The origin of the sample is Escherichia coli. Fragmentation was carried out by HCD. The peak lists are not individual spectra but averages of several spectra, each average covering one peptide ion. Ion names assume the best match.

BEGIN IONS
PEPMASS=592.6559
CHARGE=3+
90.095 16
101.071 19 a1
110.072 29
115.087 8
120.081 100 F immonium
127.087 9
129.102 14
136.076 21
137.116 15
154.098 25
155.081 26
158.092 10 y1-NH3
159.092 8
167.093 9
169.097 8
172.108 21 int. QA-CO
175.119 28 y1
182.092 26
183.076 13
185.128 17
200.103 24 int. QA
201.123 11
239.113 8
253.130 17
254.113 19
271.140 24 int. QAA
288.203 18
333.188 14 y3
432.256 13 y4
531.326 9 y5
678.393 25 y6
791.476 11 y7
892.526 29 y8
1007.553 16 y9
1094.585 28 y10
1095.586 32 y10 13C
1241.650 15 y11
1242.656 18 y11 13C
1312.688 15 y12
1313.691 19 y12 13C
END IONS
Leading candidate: QK[Label:13C(6)15N(2)]QAAFSDTIFVVGTR (prob. 99%)
Modified residues: a heavy SILAC label on K2; Elemental formula: C73[13C]6H126N20[15N]2O24; Share of listed intensity explained: 60%; Backbone bonds with an ion: 11 of 15; Source protein: Glutamate/aspartate import solute-binding protein (gltI, P37902); Location: 121-136; Taxon: Escherichia coli; Stretches of unproven order: Q1-A4, G14-T15